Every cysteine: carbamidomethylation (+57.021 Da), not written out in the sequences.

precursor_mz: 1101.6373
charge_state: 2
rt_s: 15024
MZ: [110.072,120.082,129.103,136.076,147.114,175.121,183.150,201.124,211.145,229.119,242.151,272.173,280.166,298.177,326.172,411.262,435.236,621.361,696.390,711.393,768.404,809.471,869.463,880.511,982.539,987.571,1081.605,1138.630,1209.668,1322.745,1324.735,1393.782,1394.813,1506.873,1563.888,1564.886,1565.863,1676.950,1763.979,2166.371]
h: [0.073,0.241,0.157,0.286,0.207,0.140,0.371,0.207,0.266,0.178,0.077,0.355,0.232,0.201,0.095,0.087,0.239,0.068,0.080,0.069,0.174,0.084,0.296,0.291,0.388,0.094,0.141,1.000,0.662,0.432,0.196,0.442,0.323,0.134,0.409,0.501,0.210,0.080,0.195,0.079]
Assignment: VEPISLGLALAGVLTGYIYPR
Confidence: confident
PTMs: none | Theoretical neutral mass: 2201.2460 Da | Precursor mass error: +6.4 ppm | Taxon: Homo sapiens | Precursor neutral mass: 2201.260 Da | Order not fixed by the main ion series: V1-E2, Y17-I18
Identified fragments: y1 (175.121) | y2 (272.173) | y3 (435.236) | y5 (711.393) | y6 (768.404) | y7 (869.463) | y8 (982.539) | y9 (1081.605) | y10 (1138.630) | y11 (1209.668) | y12 (1322.745) | y13 (1393.782) | y14 (1506.873) | y15 (1563.888) | y16 (1676.950) | y17 (1763.979) | y19 2+ (987.571) | b2 (229.119) | b3 (326.172) | b7 (696.390) | b8 (809.471) | b9 (880.511) | b6-H2O (621.361) | a2 (201.124) | a3 (298.177) | int. PI-CO (183.150) | int. PI (211.145) | int. GLA (242.151) | int. PISL (411.262) | immonium Y (136.076) | y15 iso1 (1564.886)

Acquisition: Sample: Homo sapiens. Fragmentation = HCD.